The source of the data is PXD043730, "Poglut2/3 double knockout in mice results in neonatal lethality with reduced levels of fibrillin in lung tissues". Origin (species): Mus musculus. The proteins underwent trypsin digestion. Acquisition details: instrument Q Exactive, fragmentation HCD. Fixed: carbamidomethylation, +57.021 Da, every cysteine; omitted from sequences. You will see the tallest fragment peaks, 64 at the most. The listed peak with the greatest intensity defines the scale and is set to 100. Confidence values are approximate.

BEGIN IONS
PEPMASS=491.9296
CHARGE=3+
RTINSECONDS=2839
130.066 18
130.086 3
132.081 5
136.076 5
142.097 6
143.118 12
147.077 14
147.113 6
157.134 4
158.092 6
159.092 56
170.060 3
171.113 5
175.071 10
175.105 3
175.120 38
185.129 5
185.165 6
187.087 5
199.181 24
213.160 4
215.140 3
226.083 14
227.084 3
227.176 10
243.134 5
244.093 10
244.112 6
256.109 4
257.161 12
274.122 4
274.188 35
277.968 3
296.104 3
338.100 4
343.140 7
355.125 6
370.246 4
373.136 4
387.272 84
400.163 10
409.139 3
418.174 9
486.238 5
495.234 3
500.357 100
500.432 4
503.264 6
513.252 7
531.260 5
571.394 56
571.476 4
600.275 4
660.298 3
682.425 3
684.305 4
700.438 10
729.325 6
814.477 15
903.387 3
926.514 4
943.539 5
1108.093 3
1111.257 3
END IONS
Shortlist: {"SSWGLENEALIVR": "99%"}
Precursor error: +3.1 ppm
Bonds covered: 10 of 12
Protein: Interleukin-1 receptor-like 1 (Il1rl1, P14719)
Stretches of unproven order: W3-G4
Fragment matches: y1 +R = 175.120; y2 +V = 274.188; y3 +I = 387.272; y4 +L = 500.357; y5 +A = 571.394; y6 +E = 700.438; y7 +N = 814.477; b2 +SS = 175.071; b4 +WG = 418.174; b5 +L = 531.260; b6 +E = 660.298; b8 +NE = 903.387; y1-NH3 = 158.092; y2-NH3 = 257.161; y3-NH3 = 370.246; y6-H2O = 682.425; b3-H2O = 343.140; b4-H2O = 400.163; b5-H2O = 513.252; a2 = 147.077; a5 = 503.264; internal-GL-CO = 143.118; internal-AL-CO = 157.134; internal-GL = 171.113; internal-AL = 185.129; internal-IV-CO = 185.165; internal-LI-CO = 199.181; internal-IV = 213.160; internal-LE-CO = 215.140; internal-EN-H2O = 226.083; internal-LI = 227.176; internal-LE = 243.134; internal-EN = 244.093; internal-SW-H2O = 256.109; internal-SW = 274.122; internal-ENE-H2O = 355.125; internal-ENE = 373.136; internal-WGLE = 486.238; immonium W = 159.092